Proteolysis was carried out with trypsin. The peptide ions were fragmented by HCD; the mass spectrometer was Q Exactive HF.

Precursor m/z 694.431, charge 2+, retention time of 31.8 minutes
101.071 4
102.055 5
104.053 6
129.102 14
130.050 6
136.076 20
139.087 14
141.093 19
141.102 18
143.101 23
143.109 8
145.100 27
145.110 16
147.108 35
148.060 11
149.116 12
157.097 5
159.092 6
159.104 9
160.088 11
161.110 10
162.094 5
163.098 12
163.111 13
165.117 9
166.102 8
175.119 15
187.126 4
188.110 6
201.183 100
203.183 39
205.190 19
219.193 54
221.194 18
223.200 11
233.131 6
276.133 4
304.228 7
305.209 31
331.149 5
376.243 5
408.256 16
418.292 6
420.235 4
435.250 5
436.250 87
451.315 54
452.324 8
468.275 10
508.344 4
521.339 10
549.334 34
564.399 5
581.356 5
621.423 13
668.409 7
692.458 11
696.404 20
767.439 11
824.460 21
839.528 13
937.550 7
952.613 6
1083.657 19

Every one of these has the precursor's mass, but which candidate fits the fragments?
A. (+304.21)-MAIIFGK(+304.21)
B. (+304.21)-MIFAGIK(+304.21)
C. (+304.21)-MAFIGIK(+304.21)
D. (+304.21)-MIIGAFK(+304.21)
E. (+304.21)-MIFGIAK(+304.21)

The peptide is (+304.21)-MIFAGIK(+304.21) (B).

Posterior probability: 0.99
Identified fragments:
| m/z | ion |
|---|---|
| 104.053 | M immonium |
| 276.133 | int FAG |
| 305.209 | whole tag |
| 408.256 | a1 |
| 436.250 | b1 |
| 451.315 | y1 |
| 521.339 | a2 |
| 549.334 | b2 |
| 564.399 | y2 |
| 621.423 | y3 |
| 668.409 | a3 |
| 692.458 | y4 |
| 696.404 | b3 |
| 767.439 | b4 |
| 824.460 | b5 |
| 839.528 | y5 |
| 937.550 | b6 |
| 952.613 | y6 |